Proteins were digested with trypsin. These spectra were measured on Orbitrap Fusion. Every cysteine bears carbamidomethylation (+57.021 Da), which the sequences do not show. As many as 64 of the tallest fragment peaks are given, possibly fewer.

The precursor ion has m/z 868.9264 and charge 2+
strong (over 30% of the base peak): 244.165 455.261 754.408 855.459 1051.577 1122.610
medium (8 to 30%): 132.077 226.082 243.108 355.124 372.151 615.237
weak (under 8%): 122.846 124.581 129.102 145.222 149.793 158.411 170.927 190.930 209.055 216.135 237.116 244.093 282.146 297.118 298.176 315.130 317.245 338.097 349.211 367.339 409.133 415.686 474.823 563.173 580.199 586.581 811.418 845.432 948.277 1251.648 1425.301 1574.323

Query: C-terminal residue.
Lysine (K)

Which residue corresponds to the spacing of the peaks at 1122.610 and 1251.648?
The two peaks differ by 129.038; this matches glutamate (E), residue mass 129.043.

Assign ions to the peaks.
244.17 is y2, 455.26 is y4, 754.41 is y7, 855.46 is y8, 1051.58 is y10, 1122.61 is y11, 1251.65 is y12, 243.11 is b2, 372.15 is b3, 615.24 is b5, 129.10 is y1-H2O, 226.08 is b2-NH3, 355.12 is b3-NH3, 244.09 is int EN, 297.12 is int NEA-H2O, 298.18 is int PVT, 315.13 is int NEA

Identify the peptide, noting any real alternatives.
NQENEAPVTPTTPNPK 99%

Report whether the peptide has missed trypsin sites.
Zero missed sites.

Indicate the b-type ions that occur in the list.
b2, b3 and b5.